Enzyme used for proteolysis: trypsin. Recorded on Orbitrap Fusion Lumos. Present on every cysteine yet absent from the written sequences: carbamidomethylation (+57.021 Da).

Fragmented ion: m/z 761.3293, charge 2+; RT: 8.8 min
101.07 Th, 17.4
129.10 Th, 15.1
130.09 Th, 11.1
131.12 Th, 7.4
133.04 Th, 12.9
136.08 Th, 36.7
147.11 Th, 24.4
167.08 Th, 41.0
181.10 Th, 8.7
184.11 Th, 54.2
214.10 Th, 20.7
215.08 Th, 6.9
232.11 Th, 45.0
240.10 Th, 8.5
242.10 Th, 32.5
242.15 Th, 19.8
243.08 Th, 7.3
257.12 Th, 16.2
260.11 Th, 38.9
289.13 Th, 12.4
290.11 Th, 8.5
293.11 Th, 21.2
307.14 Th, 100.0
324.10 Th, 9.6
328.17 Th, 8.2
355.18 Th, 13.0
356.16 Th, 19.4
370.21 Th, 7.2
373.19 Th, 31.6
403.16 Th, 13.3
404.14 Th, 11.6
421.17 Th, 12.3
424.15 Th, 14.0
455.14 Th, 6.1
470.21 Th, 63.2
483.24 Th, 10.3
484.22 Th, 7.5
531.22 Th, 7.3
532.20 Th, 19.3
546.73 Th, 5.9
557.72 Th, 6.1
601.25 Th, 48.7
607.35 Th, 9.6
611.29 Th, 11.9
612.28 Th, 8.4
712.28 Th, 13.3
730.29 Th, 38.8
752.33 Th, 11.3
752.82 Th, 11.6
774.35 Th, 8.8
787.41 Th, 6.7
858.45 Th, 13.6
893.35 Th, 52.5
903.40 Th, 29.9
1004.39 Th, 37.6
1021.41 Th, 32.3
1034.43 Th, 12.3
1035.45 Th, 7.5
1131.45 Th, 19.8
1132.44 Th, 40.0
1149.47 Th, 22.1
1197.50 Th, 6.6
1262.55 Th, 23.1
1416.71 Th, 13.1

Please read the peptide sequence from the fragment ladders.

The precursor has m/z 761.3293 and charge 2+, which gives a neutral mass of 1520.644 Da.

Series: y; read from: C-terminus; start: water plus a proton (19.018):
y1 147.11: +128.09 = K
y2 307.14: +160.03 = C(+57.02)
y3 470.21: +163.07 = Y
y4 601.25: +131.04 = M
y5 730.29: +129.04 = E
y6 893.35: +163.06 = Y
y7 1021.41: +128.06 = Q
y8 1149.47: +128.06 = Q
y9 1262.55: +113.08 = L/I
Last y ion to MH+: 259.10 = a gap that fits C(+57.02) + V, or M + Q (order open)

Take a proton (1.007) as the start and read the b series from the N-terminus:
b2 260.11: +259.10 = a gap that fits C(+57.02) + V, or M + Q (order open)
b3 373.19: +113.08 = L/I

That gives <gap 259.10>LQQYEMYCK; these steps do not settle the rest. Read L as L or I.

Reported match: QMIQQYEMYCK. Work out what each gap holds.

Gap 259.10 -> QM (259.099)
The peptide's calculated mass is 1520.646 Da.

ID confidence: confident, 99%
Fragment matches:
  147.11 y1
  307.14 y2
  470.21 y3
  601.25 y4
  730.29 y5
  893.35 y6
  1021.41 y7
  1149.47 y8
  1262.55 y9
  260.11 b2
  373.19 b3
  129.10 y1-18
  130.09 y1-17
  289.13 y2-18
  290.11 y2-17
  712.28 y5-18
  1004.39 y7-17
  1131.45 y8-18
  1132.44 y8-17
  242.10 b2-18
  243.08 b2-17
  355.18 b3-18
  356.16 b3-17
  483.24 b4-18
  484.22 b4-17
  611.29 b5-18
  612.28 b5-17
  774.35 b6-18
  903.40 b7-18
  1197.50 b9-18
  101.07 a1
  232.11 a2
  752.33 parent-18^2
  242.15 int(IQ)
  257.12 int(QQ)
  293.11 int(YE)
  324.10 int(YC)
  370.21 int(IQQ)
  403.16 int(QYE-18)
  421.17 int(QYE)
  424.15 int(YEM)
  455.14 int(MYC)
  133.04 imm C(cam)
  136.08 imm Y